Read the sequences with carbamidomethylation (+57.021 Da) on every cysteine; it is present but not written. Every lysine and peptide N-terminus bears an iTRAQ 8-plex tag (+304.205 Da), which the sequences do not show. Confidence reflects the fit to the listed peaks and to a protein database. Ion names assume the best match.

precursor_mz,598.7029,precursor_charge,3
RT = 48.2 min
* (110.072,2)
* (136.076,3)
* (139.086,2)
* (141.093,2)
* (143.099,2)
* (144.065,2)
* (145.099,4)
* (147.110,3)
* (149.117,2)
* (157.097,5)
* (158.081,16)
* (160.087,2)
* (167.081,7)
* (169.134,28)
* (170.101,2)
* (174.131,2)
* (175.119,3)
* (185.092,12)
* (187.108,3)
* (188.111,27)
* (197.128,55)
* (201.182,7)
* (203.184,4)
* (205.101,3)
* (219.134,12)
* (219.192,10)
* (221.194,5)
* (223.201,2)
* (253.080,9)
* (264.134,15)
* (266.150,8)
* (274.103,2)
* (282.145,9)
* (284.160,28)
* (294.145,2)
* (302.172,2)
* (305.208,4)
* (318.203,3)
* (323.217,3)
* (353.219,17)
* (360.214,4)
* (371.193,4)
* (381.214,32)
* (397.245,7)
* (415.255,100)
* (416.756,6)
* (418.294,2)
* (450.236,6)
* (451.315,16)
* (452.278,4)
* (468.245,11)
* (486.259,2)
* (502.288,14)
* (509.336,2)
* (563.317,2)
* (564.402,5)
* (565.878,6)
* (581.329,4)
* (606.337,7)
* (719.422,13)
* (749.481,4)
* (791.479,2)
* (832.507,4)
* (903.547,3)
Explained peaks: {"y(1) +K": 451.315, "y(2) +I": 564.402, "y(4) +GQ": 749.481, "b(3) +TEA": 606.337, "b(4) +L": 719.422, "b(5) +I": 832.507, "b(6) +A": 903.547}
Candidate peptides:
1) TEALIAAAGQIK, high
Chemical formula: C66[13C]14H140N20[15N]2O23; Theoretical neutral mass: 1793.0872 Da; Precursor error: -0.2 ppm; Bonds covered: 7 of 11; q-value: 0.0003; Protein's organism: Penaeus vannamei; Neutral mass: 1793.087 Da

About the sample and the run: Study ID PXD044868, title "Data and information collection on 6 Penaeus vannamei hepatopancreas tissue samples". The biological source of the sample is Penaeus vannamei. Sample conditions: material: hepatopancreas; treatment: white spot syndrome virus infection; time: 12 h post infection. Proteins were proteolysed with trypsin. MS/MS acquired on Q Exactive HF.